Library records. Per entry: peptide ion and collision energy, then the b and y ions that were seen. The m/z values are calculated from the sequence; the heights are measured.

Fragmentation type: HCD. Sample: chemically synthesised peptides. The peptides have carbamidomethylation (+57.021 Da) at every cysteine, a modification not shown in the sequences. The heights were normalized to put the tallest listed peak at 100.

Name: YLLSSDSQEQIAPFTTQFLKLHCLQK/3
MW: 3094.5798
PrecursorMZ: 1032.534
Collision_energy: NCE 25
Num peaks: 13
277.155 100 b2
390.239 25 b3
685.345 13 y5
798.429 13 y6
880.979 39 y14++
916.498 48 y15++
973.040 27 y16++
1037.069 26 y17++
1101.591 28 y18++
1266.649 14 y21++
1353.681 15 y23++
1354.673 72 b23++
1411.215 42 b24++

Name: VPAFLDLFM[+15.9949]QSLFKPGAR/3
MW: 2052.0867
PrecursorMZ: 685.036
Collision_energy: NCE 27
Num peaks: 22
175.119 5 y1
197.128 32 b2
268.166 20 b3
400.230 40 y4
415.234 14 b4
438.259 4 y8++
528.318 19 b5
528.325 19 y5
575.805 10 y10++
643.345 7 b6
649.340 23 y11++
675.394 25 y6
705.882 26 y12++
756.429 6 b7
763.395 72 y13++
819.937 69 y14++
875.510 10 y8
893.471 83 y15++
903.497 6 b8
928.990 100 y16++
977.516 34 y17++
1003.568 9 y9

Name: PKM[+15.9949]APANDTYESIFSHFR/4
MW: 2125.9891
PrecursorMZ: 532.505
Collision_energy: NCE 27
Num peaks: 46
175.119 7 y1
222.617 2 b4++
226.155 6 b2
230.127 6 y3++
271.144 17 b5++
273.643 8 y4++
306.662 22 b6++
322.187 14 y2
347.177 32 y5++
363.684 18 b7++
373.190 3 b3
395.861 9 y9+++
403.719 6 y6++
421.197 54 b8++
429.544 6 y10+++
444.228 20 b4
447.235 37 y7++
459.246 17 y3
467.886 2 y11+++
471.721 24 b9++
505.900 2 y12+++
511.756 52 y8++
541.280 2 b5
546.278 55 y4
553.253 7 b10++
561.930 9 y14+++
585.609 2 y15+++
593.288 100 y9++
612.317 16 b6
617.774 9 b11++
643.812 52 y10++
661.290 21 b12++
677.319 6 y17+++
693.347 73 y5
701.325 50 y11++
717.832 4 b13++
726.360 7 b7
758.347 27 y12++
793.865 6 y13++
806.431 10 y6
841.387 7 b8
842.392 5 y14++
893.463 21 y7
942.435 4 b9
1022.505 10 y8
1185.569 3 y9

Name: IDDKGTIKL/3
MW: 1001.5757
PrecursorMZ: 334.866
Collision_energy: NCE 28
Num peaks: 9
132.102 100 y1
260.197 71 y2
330.226 31 y6++
387.740 40 y7++
436.248 19 b8++
445.253 79 y8++
531.350 55 y5
630.309 66 b6
659.445 10 y6

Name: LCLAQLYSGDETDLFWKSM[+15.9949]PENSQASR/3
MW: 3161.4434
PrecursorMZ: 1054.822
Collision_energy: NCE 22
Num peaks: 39
175.119 2 y1
262.151 3 y2
274.122 97 b2
333.188 2 y3
387.206 80 b3
444.712 2 y8++
458.243 54 b4
548.279 3 y5
561.746 2 y10++
586.302 54 b5
625.793 15 y11++
662.322 4 y6
699.386 72 b6
718.833 17 y12++
792.367 11 y13++
848.909 8 y14++
862.449 30 b7
888.417 34 y8
906.423 4 y15++
949.481 10 b8
956.947 6 y16++
1006.503 4 b9
1021.468 10 y17++
1035.452 4 y9
1064.506 4 b18++
1078.981 9 y18++
1107.492 46 y19++
1121.530 3 b10
1122.484 14 y10
1138.024 5 b19++
1151.008 78 y20++
1232.540 100 y21++
1250.572 5 b11
1250.579 5 y11
1289.082 48 y22++
1353.111 30 y23++
1388.630 24 y24++
1436.659 5 y12
1445.172 18 y25++

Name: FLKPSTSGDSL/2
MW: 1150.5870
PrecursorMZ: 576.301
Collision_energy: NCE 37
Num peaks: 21
132.102 89 y1
219.134 100 y2
261.160 27 b2
334.161 2 y3
337.697 1 b6++
389.255 5 b3
391.182 1 y4
409.724 1 b8++
467.237 4 b9++
478.214 5 y5
486.307 6 b4
510.753 1 b10++
573.340 5 b5
579.262 4 y6
666.294 3 y7
763.347 28 y8
818.441 8 b8
891.442 41 y9
933.468 22 b9
1004.526 5 y10
1020.500 6 b10

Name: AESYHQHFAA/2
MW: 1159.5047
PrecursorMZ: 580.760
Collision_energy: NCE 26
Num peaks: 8
161.092 23 y2
201.087 40 b2
480.720 32 y8++
500.717 67 b8++
536.236 100 b9++
545.241 33 y9++
853.359 43 b7
960.432 33 y8

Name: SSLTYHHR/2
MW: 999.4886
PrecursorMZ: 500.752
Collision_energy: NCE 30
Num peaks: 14
175.071 19 b2
175.119 42 y1
288.155 3 b3
306.654 13 y4++
312.178 40 y2
357.178 31 y5++
389.203 13 b4
413.720 35 y6++
449.237 55 y3
457.236 20 y7++
612.300 68 y4
689.325 10 b6
713.348 100 y5
826.432 30 y6

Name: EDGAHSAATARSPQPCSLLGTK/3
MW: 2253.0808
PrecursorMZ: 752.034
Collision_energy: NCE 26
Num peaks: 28
147.113 11 y1
248.160 6 y2
302.098 7 b3
305.182 18 y3
418.266 8 y4
438.236 4 y8++
510.194 25 b5
577.763 6 b12++
597.226 14 b6
668.263 7 b7
690.319 16 b14++
707.877 6 y13++
739.301 4 b8
758.401 12 y14++
793.920 25 y15++
829.438 41 y16++
862.376 4 b17++
872.954 100 y17++
875.466 18 y8
918.918 8 b18++
941.484 37 y18++
975.460 12 b19++
1003.971 7 b20++
1005.513 8 y20++
1054.495 7 b21++
1063.026 3 y21++
1067.486 2 b11
1100.577 3 y10

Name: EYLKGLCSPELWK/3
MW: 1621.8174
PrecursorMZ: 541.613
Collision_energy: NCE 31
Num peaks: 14
147.113 21 y1
333.192 24 y2
336.689 46 y5++
380.205 4 y6++
446.276 16 y3
545.273 4 y9++
575.319 14 y4
609.321 18 y10++
665.863 15 y11++
672.372 100 y5
738.863 30 b12++
759.404 33 y6
919.434 12 y7
1089.540 12 y9